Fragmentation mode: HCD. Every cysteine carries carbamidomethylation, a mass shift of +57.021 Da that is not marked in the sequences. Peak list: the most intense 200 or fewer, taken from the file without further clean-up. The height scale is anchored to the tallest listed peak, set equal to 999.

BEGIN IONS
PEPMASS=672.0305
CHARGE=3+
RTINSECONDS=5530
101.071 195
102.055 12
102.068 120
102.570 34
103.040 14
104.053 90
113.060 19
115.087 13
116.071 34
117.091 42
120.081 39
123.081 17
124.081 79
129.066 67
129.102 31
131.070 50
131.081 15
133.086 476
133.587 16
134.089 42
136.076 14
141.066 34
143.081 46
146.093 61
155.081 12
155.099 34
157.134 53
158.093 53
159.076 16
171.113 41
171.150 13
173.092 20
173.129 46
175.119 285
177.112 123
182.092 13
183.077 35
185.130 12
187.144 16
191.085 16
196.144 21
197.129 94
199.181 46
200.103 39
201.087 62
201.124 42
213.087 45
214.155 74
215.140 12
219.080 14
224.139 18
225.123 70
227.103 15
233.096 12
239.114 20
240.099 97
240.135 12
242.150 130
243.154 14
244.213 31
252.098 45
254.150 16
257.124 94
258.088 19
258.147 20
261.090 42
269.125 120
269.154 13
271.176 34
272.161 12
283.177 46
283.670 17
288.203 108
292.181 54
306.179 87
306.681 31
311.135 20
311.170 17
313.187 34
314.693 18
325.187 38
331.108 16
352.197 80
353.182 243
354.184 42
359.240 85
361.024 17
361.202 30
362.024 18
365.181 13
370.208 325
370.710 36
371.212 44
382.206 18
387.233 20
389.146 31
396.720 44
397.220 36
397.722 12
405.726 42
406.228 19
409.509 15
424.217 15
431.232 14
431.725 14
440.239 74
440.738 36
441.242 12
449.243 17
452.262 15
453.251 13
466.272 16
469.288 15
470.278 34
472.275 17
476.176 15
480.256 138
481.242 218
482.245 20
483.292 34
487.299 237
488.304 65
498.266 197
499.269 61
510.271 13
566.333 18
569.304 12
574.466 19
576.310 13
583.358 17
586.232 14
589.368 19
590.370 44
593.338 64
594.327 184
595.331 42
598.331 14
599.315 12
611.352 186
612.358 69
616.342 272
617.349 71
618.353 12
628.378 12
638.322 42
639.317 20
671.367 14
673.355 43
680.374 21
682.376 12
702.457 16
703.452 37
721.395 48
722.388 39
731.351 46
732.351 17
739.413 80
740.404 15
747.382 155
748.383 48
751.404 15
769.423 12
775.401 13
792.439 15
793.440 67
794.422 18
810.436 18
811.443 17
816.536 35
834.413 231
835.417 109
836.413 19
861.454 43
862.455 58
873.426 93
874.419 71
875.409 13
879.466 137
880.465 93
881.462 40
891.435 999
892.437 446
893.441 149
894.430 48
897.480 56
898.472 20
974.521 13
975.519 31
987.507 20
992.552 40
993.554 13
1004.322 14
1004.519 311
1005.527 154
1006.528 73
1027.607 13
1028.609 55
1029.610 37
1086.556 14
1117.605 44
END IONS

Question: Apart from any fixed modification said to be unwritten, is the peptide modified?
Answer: No, none to report.

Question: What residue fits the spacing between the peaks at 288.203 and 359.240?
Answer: The residue mass of alanine (A) is 71.037, which matches the gap of 71.037.

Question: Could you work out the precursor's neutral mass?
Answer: M = (m/z − 1.00728) × 3 = 2013.070 Da.

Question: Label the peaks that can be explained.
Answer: 891.435 is y8, 892.437 is y8 M+1, 370.208 is b3, 1004.519 is y9, 175.119 is y1, 616.342 is y5, 353.182 is b3-NH3, 487.299 is y4, 834.413 is y7, 481.242 is b4-NH3, 498.266 is b4, 101.071 is a1, 611.352 is b5, 594.327 is b5-NH3, 747.382 is y6, 1005.527 is y9 M+1, 893.441 is y8 M+2, 480.256 is b4-H2O, 879.466 is b8-H2O, 242.150 is b2, 835.417 is y7 M+1, 288.203 is y2, 257.124 is QQ internal, 880.465 is b8-H2O M+1, 873.426 is y8-H2O, 104.053 is imm. M, 359.240 is y3, 739.413 is b6, 352.197 is b3-H2O, 214.155 is a2, 1006.528 is y9 M+2, 617.349 is y5 M+1, 225.123 is b2-NH3, 612.358 is b5 M+1, 488.304 is y4 M+1, 593.338 is b5-H2O, 499.269 is b4 M+1, 897.480 is b8, 157.134 is AL-CO internal, 158.093 is y1-NH3, 748.383 is y6 M+1, 721.395 is b6-H2O, 173.129 is SL-CO internal, 1117.605 is y10, 371.212 is b3 M+1, 201.124 is SL internal, 595.331 is b5-NH3 M+1, 261.090 is ME internal, 354.184 is b3-NH3 M+1, 171.113 is LG internal, 992.552 is b9-H2O, 881.462 is b8-H2O M+2, 200.103 is QA internal, 722.388 is b6-NH3, 483.292 is LQQI internal, 470.278 is y4-NH3, 141.066 is AS-H2O internal, 271.176 is y2-NH3, 313.187 is IQA internal, 389.146 is MEQ internal, 482.245 is b4-NH3 M+1, 258.147 is LGS internal, 836.413 is y7 M+2, 224.139 is b2-H2O, 583.358 is a5, 254.150 is ASL-H2O internal, 159.076 is AS internal, 191.085 is SM-CO internal, 131.081 is AS-CO internal, 469.288 is y4-H2O, 792.439 is b7-H2O, 243.154 is b2 M+1, 598.331 is y5-H2O, 219.080 is SM internal, 993.554 is b9-H2O M+1, 618.353 is y5 M+2, 185.130 is AL internal, 272.161 is ASL internal, 102.055 is imm. E, 233.096 is ME-CO internal, 240.135 is LGS-H2O internal, 599.315 is y5-NH3, 441.242 is QIQA internal

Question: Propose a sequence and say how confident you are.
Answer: QLQQIQASLLGSMEQALR
ID confidence: firm